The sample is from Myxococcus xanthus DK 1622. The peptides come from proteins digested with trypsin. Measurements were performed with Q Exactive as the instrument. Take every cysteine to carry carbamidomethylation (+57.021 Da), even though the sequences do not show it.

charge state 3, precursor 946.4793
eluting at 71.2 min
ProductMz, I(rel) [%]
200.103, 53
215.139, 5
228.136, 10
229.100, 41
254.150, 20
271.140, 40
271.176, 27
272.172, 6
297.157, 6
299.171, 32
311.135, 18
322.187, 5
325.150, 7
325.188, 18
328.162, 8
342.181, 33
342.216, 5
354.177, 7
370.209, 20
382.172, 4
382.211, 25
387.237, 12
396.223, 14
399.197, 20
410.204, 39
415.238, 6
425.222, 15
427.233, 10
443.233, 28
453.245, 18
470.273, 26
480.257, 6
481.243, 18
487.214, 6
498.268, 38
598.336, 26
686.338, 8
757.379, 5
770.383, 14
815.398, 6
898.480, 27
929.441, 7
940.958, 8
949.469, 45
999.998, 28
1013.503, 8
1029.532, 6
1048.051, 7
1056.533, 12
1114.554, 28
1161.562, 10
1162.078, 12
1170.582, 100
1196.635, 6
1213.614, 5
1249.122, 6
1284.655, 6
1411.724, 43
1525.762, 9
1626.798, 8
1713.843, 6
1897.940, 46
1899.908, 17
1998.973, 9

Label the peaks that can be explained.
mz,ion
322.187,y2 +FR
598.336,y4 +YI
770.383,y6 +GD
898.480,y7 +K
1013.503,y8 +D
1114.554,y9 +T
1213.614,y10 +V
1411.724,y12 +PT
1525.762,y13 +N
1626.798,y14 +T
1713.843,y15 +S
1897.940,y17 +PS
949.469,y17²⁺
1998.973,y18 +T
999.998,y18²⁺
1056.533,y19²⁺ +I
1170.582,y21²⁺ +PM
200.103,b2 +AQ
271.140,b3 +A
342.181,b4 +A
399.197,b5 +G
498.268,b6 +V
940.958,y17-NH3²⁺
1162.078,y21-NH3²⁺
325.150,b4-NH3
382.172,b5-NH3
480.257,b6-H2O
481.243,b6-NH3
470.273,a6
215.139,internal IT
228.136,internal AGV
229.100,internal PM
254.150,internal GVP
299.171,internal AAGV
325.188,internal AGVP
328.162,internal QAAG
443.233,internal PMIT
487.214,internal PSSTN

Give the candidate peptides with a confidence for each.
AQAAGVPMITPSSTNPTVTDKGDYIFR [99%]

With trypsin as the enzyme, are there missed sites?
1 in total, after K21.

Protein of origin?
Branched chain amino acid ABC transporter, periplasmic amino acid-binding protein (MXAN_6665, Q1CXU1), residues 140 to 166.

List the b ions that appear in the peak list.
b2, b3, b4, b5 and b6.

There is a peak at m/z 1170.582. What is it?
At m/z 1170.582 the ion is y21²⁺, which denotes the last 21 residues (PMITPSSTNPTVTDKGDYIFR), charge 2+.